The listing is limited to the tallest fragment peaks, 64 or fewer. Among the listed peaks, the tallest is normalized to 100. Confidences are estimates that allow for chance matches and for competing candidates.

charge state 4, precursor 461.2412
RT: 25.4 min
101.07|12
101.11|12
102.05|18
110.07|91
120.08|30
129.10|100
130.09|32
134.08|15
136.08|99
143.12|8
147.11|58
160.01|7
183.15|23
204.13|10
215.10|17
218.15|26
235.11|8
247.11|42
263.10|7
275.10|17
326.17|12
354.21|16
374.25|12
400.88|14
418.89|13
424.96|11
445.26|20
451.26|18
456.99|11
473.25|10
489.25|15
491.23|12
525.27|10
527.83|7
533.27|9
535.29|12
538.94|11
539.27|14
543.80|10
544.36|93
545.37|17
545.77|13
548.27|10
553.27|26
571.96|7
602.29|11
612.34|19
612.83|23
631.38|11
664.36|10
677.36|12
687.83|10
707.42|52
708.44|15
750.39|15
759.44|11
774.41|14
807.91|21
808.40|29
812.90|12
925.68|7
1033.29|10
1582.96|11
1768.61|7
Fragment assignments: 147.11 (y1 +K), 218.15 (y2 +A), 374.25 (y3 +R), 544.36 (y5 +GI), 707.42 (y6 +Y), 354.21 (y6²⁺), 543.80 (y9²⁺ +QNH), 750.39 (y12²⁺ +FEH), 538.94 (y13³⁺ +D), 571.96 (y14³⁺ +V), 812.90 (b13²⁺), 129.10 (y1-H2O), 130.09 (y1-NH3), 535.29 (y9-NH3²⁺), 326.17 (b3-NH3), 602.29 (b5-NH3), 491.23 (b8-NH3²⁺), 101.11 (a1), 456.99 (precursor-NH3⁴⁺), 215.10 (VD internal), 235.11 (DF-CO internal), 263.10 (DF internal), 101.07 (imm. Q), 102.05 (imm. E), 110.07 (imm. H), 120.08 (imm. F), 136.08 (imm. Y), 539.27 (y13³⁺ M+1)
Proposed sequence: KVDFEHQNHYGIRAK
Confidence: 99%
Explained intensity: 61%
Bonds covered: 9 of 14
Protein match: Cadherin-19 (CDH19, Q9H159)
Protein positions: 321-335
Protein's organism: Homo sapiens
Precursor neutral mass: 1840.936 Da
Residues whose order the peaks leave open: F4-H6, Q7-H9, G11-I12

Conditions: The sample under study is from Homo sapiens. The enzyme used for digestion was trypsin. Dissociation method: HCD.